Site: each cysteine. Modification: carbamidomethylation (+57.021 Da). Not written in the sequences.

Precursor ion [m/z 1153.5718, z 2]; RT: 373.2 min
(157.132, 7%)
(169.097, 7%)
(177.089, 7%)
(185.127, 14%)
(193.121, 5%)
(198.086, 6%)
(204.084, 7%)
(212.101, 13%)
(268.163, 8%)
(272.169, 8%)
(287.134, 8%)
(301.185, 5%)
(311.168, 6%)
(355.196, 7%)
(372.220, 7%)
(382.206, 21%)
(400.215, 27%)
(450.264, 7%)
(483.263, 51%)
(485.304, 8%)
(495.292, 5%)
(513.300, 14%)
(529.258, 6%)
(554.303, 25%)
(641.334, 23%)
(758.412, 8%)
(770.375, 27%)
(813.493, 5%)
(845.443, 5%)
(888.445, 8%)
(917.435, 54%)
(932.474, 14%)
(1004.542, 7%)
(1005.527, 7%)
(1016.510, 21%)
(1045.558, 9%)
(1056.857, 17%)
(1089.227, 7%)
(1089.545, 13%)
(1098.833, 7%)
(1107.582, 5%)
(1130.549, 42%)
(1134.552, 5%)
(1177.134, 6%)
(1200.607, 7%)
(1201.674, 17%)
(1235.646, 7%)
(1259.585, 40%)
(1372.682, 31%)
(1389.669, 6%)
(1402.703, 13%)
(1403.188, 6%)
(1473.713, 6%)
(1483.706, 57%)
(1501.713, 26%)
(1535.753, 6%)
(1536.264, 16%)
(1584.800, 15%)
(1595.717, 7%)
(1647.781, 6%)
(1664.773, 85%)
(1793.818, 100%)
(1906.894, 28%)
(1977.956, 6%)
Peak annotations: [(272.169, "y2"), (483.263, "y4"), (554.303, "y5"), (641.334, "y6"), (770.375, "y7"), (917.435, "y8"), (1016.510, "y9"), (1130.549, "y10"), (1259.585, "y11"), (1372.682, "y12"), (1501.713, "y13"), (1664.773, "y14"), (1793.818, "y15"), (1906.894, "y16"), (1977.956, "y17"), (185.127, "b2"), (400.215, "b5"), (513.300, "b6"), (1389.669, "b13"), (1483.706, "y13-H2O"), (311.168, "b4-H2O"), (382.206, "b5-H2O"), (495.292, "b6-H2O"), (1647.781, "b15-H2O"), (157.132, "a2"), (372.220, "a5"), (485.304, "a6"), (169.097, "int(AP)"), (212.101, "int(PN)")]
Likeliest peptide: ALGSAIEYT(+27.99)IENVFESAPNPR
Confidence: 0.90
Chemical formula: C102H156N26O35
Calculated mass: 2305.1226 Da
Error: +2.8 ppm
Matched intensity: 73%
Bond coverage: 16 of 20
Protein: Collagen alpha-3(VI) chain (COL6A3, P12111)
Taxon: Homo sapiens
Observed mass: 2305.129 Da

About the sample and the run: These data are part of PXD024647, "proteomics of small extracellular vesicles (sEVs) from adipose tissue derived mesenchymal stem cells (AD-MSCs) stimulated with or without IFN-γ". This one is from Homo sapiens. Recorded for this sample: strain: adipose tissue-derived mesenchymal stem cells (passage 4); material: small extracellular vesicles from culture supernatant; treatment: interferon gamma pre-conditioning; medium: serum-free advanced DMEM with GlutaMAX; time: 48 h conditioning; extract: ultracentrifugation-enriched small extracellular vesicles, tryptic digest. Protease used: trypsin. For these measurements the instrument was Q Exactive HF.